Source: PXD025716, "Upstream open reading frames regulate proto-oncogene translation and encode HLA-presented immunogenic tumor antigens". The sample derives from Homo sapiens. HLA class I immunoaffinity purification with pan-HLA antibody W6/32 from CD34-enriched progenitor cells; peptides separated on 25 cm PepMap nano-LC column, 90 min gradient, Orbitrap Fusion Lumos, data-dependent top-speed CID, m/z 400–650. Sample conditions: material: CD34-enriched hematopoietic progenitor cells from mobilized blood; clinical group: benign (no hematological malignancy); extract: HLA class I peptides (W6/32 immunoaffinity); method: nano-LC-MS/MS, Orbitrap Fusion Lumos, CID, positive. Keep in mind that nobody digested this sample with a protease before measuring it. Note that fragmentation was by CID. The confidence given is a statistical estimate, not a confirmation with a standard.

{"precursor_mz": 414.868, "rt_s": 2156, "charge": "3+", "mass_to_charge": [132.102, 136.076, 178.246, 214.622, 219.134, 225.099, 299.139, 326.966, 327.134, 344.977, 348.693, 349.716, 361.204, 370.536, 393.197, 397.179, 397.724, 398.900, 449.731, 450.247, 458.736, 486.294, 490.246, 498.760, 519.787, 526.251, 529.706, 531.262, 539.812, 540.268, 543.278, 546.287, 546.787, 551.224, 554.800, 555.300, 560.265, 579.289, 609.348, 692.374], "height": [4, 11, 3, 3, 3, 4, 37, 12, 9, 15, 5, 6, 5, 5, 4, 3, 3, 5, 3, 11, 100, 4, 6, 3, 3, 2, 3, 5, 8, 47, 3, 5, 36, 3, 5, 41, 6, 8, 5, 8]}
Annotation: 458.74 [y8^2+]; 540.27 [y9^2+]; 299.14 [a2]; 450.25 [y4]; 136.08 [Y immonium]; 327.13 [b2]; 579.29 [y5]; 692.37 [y6]; 531.26 [y9-18^2+]; 225.10 [SH internal]; 449.73 [y8-18^2+]; 551.22 [b4]; 397.18 [b6^2+]
Candidates:
1) YYSHLEGARF [99%]
Modifications: none; Monoisotopic mass: 1241.5829 Da; Cleavages seen: 5 of 9